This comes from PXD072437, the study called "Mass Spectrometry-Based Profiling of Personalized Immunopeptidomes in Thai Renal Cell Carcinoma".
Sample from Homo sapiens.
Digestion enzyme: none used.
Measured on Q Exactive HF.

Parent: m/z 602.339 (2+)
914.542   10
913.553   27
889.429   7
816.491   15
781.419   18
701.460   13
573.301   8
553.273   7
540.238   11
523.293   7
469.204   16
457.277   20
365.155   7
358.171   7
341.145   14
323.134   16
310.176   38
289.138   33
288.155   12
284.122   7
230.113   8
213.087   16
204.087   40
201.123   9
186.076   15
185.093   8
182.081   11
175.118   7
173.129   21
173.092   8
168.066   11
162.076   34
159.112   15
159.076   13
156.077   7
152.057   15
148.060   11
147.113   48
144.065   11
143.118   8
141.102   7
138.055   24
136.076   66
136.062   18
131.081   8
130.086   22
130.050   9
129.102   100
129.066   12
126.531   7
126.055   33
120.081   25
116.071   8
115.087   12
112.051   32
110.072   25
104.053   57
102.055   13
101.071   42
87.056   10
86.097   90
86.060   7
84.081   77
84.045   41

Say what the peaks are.
84.045 a1; 84.081 imm K-NH3; 86.097 imm L/I; 101.071 imm Q; 129.102 y1-H2O; 130.086 y1-NH3; 136.076 imm Y; 147.113 y1; 185.093 a2; 213.087 b2; 310.176 y2; 323.134 b3-H2O; 341.145 b3; 358.171 int TQQ; 469.204 b4; 540.238 b5; 781.419 b7

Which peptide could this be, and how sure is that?
* (pyro)-QTQQAKLIYK, 99%

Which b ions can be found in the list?
b2, b3, b4, b5 and b7.

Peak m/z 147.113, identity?
m/z 147.113 is y1: the last residue (K), charge 1+.

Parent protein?
Zinc finger protein 687 (ZNF687, Q8N1G0), residues 819 to 828.